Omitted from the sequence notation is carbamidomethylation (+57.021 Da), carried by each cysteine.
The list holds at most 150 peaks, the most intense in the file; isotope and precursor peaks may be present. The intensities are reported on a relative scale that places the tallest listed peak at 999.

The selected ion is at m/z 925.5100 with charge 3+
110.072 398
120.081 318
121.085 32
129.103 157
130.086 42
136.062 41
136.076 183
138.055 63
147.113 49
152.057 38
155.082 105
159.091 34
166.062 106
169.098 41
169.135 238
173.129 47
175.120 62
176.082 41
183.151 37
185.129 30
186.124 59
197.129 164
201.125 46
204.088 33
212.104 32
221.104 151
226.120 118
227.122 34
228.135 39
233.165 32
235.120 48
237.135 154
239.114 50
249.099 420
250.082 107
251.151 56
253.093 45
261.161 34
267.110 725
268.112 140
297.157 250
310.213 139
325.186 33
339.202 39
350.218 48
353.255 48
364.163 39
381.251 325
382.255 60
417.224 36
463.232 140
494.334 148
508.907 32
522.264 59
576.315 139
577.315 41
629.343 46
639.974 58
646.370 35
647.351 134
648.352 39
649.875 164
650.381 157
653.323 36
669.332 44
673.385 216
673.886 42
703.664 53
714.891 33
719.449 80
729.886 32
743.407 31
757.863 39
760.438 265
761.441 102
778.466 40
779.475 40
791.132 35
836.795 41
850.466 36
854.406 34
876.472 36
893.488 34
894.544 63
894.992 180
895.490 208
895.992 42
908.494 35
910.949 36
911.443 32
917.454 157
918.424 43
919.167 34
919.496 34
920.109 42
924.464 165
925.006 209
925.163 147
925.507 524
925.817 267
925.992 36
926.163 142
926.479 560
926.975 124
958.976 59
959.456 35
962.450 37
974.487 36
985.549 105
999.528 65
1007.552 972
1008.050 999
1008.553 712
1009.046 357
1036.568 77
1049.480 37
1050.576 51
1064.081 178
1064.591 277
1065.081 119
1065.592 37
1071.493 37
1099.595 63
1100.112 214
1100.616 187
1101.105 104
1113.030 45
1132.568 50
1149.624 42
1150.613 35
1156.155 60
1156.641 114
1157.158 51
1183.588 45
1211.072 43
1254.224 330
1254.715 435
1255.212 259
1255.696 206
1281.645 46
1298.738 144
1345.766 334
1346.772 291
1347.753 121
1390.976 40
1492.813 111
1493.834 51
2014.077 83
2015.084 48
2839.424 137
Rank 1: EHPVLALPGAPAQFPVLEEHRPLQK picked at isotope +1 - probable
Modifications: none; Theoretical neutral mass: 2772.5075 Da; Intensity explained: 62%; Backbone bonds with an ion: 13 of 24; Source protein: GDP-fucose protein O-fucosyltransferase 1 (POFUT1, Q9H488); Precursor neutral mass: 2773.508 Da (M+1 peak); Order not shown by the fragments: E1-H2, P8-A10, P11-Q13, P15-V16, H20-Q24
Assigned peaks: 110.072 = imm(H); 120.081 = imm(F); 121.085 = imm(F) isotope; 129.103 = y1-H2O; 130.086 = y1-NH3; 147.113 = y1; 155.082 = internal PG; 169.098 = internal AP; 169.135 = internal PV-CO; 185.129 = internal LA; 197.129 = internal PV; 226.120 = internal PGA; 227.122 = internal PGA isotope; 235.120 = internal HP; 239.114 = a2; 249.099 = b2-H2O; 267.110 = b2; 268.112 = b2 isotope; 297.157 = internal PAQ; 310.213 = internal PVL; 339.202 = internal PLQ; 364.163 = b3; 381.251 = internal PVLA; 382.255 = internal PVLA isotope; 463.232 = b4; 494.334 = internal PVLAL; 522.264 = internal PGAPAQ; 576.315 = b5; 577.315 = b5 isotope; 629.343 = b6-H2O; 647.351 = b6; 648.352 = b6 isotope; 673.385 = y11^2; 673.886 = y11^2 isotope; 714.891 = b14^2; 760.438 = b7; 761.441 = b7 isotope; 778.466 = y6; 779.475 = y6 isotope; 894.992 = y15^2; 895.490 = y15^2 isotope; 895.992 = y15^2 2nd isotope; 919.167 = precursor-H2O^3; 919.496 = precursor-H2O^3 isotope; 985.549 = b10; 1007.552 = y18^2; 1008.050 = y18^2 isotope; 1008.553 = y18^2 2nd isotope; 1009.046 = y18^2 3rd isotope; 1036.568 = y8; 1064.081 = y19^2; 1064.591 = b11-H2O; 1065.592 = b11-H2O isotope; 1099.595 = y20^2; 1149.624 = y9; 1156.155 = y21^2; 1254.224 = y23^2; 1254.715 = y23^2 isotope; 1255.212 = y23^2 2nd isotope; 1345.766 = y11; 1346.772 = y11 isotope; 1492.813 = y12; 2014.077 = y18; 2015.084 = y18 isotope

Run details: Organism of origin: Homo sapiens. Experimental condition: material: cells; extract: HLA class I bound peptides (immunoprecipitation); fraction: SCX fraction 3. Which fragmentation method? HCD.